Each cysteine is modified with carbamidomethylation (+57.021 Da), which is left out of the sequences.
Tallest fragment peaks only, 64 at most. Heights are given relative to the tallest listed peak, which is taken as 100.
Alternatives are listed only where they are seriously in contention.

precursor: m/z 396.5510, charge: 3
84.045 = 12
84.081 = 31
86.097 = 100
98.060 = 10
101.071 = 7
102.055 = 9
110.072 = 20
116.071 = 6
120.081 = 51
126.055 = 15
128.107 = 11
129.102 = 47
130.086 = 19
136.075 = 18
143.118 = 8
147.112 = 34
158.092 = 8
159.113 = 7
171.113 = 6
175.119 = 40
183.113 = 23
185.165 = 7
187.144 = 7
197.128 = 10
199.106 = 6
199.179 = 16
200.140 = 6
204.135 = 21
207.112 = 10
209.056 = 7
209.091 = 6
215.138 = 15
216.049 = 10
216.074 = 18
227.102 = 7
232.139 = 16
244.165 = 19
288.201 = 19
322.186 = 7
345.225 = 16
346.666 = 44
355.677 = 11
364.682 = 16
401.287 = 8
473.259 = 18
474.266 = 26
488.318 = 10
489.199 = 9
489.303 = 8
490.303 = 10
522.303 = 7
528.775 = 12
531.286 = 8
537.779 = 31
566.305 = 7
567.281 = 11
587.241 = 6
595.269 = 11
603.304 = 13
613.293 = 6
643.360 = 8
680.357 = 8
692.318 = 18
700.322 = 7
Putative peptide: LEREGDSLLR, 99%
Theoretical neutral mass: 1186.6306 Da
Mass error: +0.5 ppm
Share of listed intensity explained: 29%
Source protein: Protein transport protein Sec31A (Sec31a, Q3UPL0)
Observed mass: 1186.631 Da
Stretches of unproven order: R3-D6
What each peak is:
86.097 → Imm-L/I
175.119 → y1
537.779 → y9^2+
288.201 → y2
473.259 → y8^2+
215.138 → a2
84.045 → Imm-E-H2O
528.775 → y9-H2O^2+
567.281 → b5-H2O
488.318 → y4
102.055 → Imm-E
158.092 → y1-NH3
401.287 → y3
700.322 → b6

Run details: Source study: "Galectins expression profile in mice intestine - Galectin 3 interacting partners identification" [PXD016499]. Sample origin: Mus musculus. Sample conditions: strain: C57BL/6; material: jejunum enterocytes. Proteolysis: trypsin. The data were collected using HCD fragmentation.